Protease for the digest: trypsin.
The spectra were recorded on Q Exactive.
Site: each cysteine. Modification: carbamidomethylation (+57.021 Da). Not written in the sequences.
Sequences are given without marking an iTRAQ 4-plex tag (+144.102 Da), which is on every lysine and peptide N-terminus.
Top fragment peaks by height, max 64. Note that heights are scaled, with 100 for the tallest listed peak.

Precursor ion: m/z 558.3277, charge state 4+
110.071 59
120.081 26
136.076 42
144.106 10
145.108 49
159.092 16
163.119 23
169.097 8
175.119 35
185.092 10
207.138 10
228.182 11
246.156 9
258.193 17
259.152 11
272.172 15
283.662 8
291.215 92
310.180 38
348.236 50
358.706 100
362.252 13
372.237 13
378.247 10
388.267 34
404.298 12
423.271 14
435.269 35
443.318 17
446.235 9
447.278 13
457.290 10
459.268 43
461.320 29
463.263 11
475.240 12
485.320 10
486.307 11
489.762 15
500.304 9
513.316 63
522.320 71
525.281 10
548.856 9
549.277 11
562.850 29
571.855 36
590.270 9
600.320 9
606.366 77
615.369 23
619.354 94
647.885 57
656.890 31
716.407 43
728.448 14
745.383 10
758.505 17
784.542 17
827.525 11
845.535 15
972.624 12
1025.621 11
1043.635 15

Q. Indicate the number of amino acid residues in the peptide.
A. Residue count: 18.

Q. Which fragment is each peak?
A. y1+ +K at 291.215; y2+ +G at 348.236; y3+ +S at 435.269; y5+ +PS at 619.354; y5++ at 310.180; y6+ +P at 716.407; y6++ at 358.706; b4+ at 758.505; b5+ +S at 845.535; b5++ at 423.271; b7+ +PT at 1043.635; b7++ at 522.320; b8++ +V at 571.855; b9++ +S at 615.369; b5-H2O+ at 827.525; b7-H2O+ at 1025.621; b7-H2O++ at 513.316; b8-H2O++ at 562.850; b9-H2O++ at 606.366; b10-H2O++ at 656.890; internal-AP at 169.097; internal-SP at 185.092; cleaved tag at 145.108

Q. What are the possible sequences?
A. VKLESPTVSTLAPPSSGK (confidence 99%)

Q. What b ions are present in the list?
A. b4, b5, b7, b8 and b9.

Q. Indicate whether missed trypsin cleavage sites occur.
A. 1, on the C-terminal side of K2.

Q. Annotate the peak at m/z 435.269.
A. mz=435.269; ion=y3+; description=the last 3 residues (SGK), charge 1+